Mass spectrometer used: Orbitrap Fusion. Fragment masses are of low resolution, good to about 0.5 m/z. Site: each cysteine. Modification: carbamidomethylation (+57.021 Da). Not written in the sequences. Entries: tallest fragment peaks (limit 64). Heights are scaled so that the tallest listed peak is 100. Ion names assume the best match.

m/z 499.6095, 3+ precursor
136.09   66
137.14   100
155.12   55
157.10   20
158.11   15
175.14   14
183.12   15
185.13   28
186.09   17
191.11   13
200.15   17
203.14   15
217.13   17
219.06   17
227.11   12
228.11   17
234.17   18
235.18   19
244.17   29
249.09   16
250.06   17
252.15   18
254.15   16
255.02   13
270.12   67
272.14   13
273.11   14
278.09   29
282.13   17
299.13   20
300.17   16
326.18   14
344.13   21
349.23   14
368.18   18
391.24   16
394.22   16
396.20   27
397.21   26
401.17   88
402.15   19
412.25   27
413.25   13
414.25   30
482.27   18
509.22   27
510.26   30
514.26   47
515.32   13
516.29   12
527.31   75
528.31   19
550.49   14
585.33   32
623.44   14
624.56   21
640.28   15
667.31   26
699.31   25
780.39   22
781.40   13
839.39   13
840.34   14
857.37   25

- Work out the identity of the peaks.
  y1 +K[Label:13C(6)15N(2)]: 155.12
y2 +D: 270.12
y3 +M: 401.17
y4 +I: 514.26
y5 +A: 585.33
y6 +N: 699.31
y8 +GT: 857.37
b3 +K[Label:13C(6)15N(2)]YN: 414.25
b4 +I: 527.31
b5 +L: 640.28
b6++ +G: 349.23
y1-H2O: 137.14
y2-H2O: 252.15
b2-H2O: 282.13
b3-H2O: 396.20
b4-NH3: 510.26
a2: 272.14
imm(Y): 136.09
y3 M+1: 402.15
y4 M+1: 515.32
b4 M+1: 528.31

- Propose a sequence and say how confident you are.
  1) K[Label:13C(6)15N(2)]YNILGTNAIMDK[Label:13C(6)15N(2)], probability 99%

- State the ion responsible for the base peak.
  That's y1-H2O at m/z 137.14, in other words the last residue (K), charge 1+ after loss of water.

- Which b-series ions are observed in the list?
  b3, b4, b5 and b6.

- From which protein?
  Heterogeneous nuclear ribonucleoprotein U-like protein 1 (HNRNPUL1, Q9BUJ2), residues 449 to 461.